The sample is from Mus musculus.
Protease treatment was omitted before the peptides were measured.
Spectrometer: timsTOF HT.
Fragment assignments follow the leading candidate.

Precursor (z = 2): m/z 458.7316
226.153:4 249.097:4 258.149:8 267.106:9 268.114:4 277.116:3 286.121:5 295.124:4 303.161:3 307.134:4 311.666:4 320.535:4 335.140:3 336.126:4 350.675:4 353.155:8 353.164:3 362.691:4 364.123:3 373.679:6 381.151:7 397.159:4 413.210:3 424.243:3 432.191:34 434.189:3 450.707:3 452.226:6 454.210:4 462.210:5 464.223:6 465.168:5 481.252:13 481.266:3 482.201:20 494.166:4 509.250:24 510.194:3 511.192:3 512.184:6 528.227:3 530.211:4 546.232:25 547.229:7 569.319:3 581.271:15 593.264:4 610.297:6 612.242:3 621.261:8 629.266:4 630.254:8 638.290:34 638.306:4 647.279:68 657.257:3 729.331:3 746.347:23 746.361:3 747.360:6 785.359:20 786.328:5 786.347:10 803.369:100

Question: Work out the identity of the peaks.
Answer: y3 at 432.191, y4 at 546.232, y5 at 647.279, y6 at 746.347, y6 2+ at 373.679, y7 at 803.369, b6 2+ at 311.666, y2-H2O at 277.116, y4-H2O at 528.227, y5-H2O at 629.266, y5-NH3 at 630.254, y6-NH3 at 729.331, y7-H2O at 785.359, y7-NH3 at 786.347, b6-NH3 2+ at 303.161, int(TNH) at 353.155, int(NHE) at 381.151, int(VTNH) at 452.226, int(TNHE) at 482.201

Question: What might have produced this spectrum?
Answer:
#1 LGVTNHEF, almost certain

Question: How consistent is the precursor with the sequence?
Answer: The mass error is +3.9 ppm, as the calculated m/z is 458.7298.

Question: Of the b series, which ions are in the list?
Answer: b6.